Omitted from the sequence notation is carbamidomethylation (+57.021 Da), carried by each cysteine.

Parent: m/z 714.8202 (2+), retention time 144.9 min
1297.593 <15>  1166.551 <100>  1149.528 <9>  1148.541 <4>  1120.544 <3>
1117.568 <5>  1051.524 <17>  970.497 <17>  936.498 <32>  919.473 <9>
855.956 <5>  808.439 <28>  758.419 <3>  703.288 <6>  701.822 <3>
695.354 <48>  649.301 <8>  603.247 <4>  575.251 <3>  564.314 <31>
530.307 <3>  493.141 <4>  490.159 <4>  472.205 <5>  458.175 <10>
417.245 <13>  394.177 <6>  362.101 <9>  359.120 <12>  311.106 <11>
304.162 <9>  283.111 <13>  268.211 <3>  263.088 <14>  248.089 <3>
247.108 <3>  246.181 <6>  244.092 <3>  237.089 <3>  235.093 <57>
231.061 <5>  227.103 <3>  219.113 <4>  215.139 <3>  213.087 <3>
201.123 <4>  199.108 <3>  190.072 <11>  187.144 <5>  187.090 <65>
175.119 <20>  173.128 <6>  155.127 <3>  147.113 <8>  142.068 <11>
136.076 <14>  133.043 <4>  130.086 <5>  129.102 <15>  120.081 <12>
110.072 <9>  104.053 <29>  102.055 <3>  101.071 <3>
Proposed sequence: MMN[Deamidated]DQLMFLER (confidence 0.99)
Precursor error: +0.8 ppm
Matched intensity: 64%
What each peak is: [(1166.551, "y_9"), (235.093, "a_2"), (695.354, "y_5"), (936.498, "y_7"), (564.314, "y_4"), (104.053, "imm M"), (808.439, "y_6"), (175.119, "y_1"), (1051.524, "y_8"), (1297.593, "y_10"), (263.088, "b_2"), (417.245, "y_3"), (359.120, "internal N[Deamidated]DQ"), (120.081, "imm F"), (304.162, "y_2"), (1149.528, "y_9-17"), (362.101, "internal MN[Deamidated]D"), (919.473, "y_7-17"), (649.301, "y_10^2+"), (472.205, "internal N[Deamidated]DQL"), (231.061, "internal N[Deamidated]D"), (1148.541, "y_9-18"), (490.159, "internal MN[Deamidated]DQ"), (493.141, "b_4"), (102.055, "imm E"), (101.071, "imm Q"), (244.092, "internal DQ")]

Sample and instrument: Material from Homo sapiens was analysed. Sample details: material: prostate tissue, FFPE radical prostatectomy; extract: whole cell protein extract, FASP digest; method: super-SILAC spike-in, SAX fractionation, Q Exactive. Protease for the digest: trypsin. Fragmentation was carried out by HCD.